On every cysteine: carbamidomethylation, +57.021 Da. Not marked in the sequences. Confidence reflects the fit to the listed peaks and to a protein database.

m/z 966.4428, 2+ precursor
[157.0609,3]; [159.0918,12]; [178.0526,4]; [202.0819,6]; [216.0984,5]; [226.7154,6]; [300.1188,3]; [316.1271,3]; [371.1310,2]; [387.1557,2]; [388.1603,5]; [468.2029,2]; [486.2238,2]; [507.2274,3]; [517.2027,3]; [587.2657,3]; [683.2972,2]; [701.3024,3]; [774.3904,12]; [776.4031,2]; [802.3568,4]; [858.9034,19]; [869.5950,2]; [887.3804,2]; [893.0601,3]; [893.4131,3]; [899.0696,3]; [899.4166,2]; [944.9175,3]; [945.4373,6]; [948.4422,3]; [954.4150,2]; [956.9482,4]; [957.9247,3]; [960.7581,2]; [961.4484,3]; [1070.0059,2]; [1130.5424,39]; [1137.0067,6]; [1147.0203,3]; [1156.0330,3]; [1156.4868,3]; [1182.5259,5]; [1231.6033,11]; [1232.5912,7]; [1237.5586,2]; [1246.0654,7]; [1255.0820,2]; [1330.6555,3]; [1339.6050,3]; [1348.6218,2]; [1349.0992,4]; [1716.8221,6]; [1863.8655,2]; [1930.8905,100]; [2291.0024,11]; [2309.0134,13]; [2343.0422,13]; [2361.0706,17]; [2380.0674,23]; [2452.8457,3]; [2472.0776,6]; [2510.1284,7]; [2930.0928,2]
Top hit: SQPDSSVTPCVPAVSMNR
Match probability: 80%
Also possible: anything else (confidence 20%)
Neutral mass: 1930.871 Da
Marked peaks: 1130.5424 is y10, 858.9034 is y16(2+), 774.3904 is y7, 1231.6033 is y11, 1716.8221 is y16, 216.0984 is b2, 802.3568 is b8, 957.9247 is precursor-17(2+), 1330.6555 is y12, 701.3024 is b7, 300.1188 is int. PDS, 507.2274 is y4, 587.2657 is int. PDSSVT, 1237.5586 is b12-18, 683.2972 is b7-18, 899.4166 is b9

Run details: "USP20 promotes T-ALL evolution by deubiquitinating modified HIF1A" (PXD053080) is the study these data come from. Species of origin: Homo sapiens. Sample conditions: material: cell lysate immunoprecipitate; genotype: USP20-Flag overexpression; treatment: anti-Flag (USP20-Flag) pull-down. The protease here was trypsin. Instrument of acquisition: Orbitrap Exploris 480. Charge deconvolution was applied to those fragments whose charge was readable.